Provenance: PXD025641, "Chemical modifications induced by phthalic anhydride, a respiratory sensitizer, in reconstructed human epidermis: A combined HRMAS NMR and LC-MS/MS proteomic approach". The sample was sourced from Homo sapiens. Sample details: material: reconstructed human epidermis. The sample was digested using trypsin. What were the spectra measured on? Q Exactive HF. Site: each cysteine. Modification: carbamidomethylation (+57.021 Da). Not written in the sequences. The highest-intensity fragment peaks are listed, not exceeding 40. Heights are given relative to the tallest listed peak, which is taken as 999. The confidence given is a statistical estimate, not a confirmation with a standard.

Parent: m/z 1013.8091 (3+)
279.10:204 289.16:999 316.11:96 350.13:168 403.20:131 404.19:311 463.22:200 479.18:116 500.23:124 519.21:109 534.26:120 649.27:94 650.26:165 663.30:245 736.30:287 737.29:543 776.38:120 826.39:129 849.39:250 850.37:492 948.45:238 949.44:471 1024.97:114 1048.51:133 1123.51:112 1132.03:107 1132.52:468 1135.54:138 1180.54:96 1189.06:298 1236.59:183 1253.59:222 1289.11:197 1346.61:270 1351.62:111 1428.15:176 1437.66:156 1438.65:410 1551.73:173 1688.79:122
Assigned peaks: 279.10 = internal YD, 289.16 = y2, 316.11 = internal DAE, 350.13 = internal YDA, 404.19 = y3, 463.22 = b4, 479.18 = internal YDAE, 519.21 = y4, 534.26 = b5, 650.26 = y5, 663.30 = b6, 737.29 = y6, 776.38 = b7, 850.37 = y7, 949.44 = y8, 1024.97 = y18^2, 1048.51 = y9, 1123.51 = y20-18^2, 1132.52 = y20^2, 1135.54 = y10, 1180.54 = y21-17^2, 1189.06 = y21^2, 1236.59 = y11, 1253.59 = y22^2, 1289.11 = y23^2, 1346.61 = y24^2, 1351.62 = b12, 1428.15 = y25^2, 1438.65 = y13, 1551.73 = y14, 1688.79 = b15
Candidates:
1) ALYDAELSQMQTHISDTSVVLSMDN(deam)NR - probable
2) ALYDAELSQMQTHISDTSVVLSMDNN(deam)R - outside chance
The site of the modification is ambiguous.
Modifications: deamidation on N25 | Mass error: +3.1 ppm | Intensity explained: 83% | Backbone bonds with an ion: 21 of 26 | Measured neutral mass: 3038.405 Da | Order not shown by the fragments: A1-L2, S8-Q9, M10-T12, N26-R27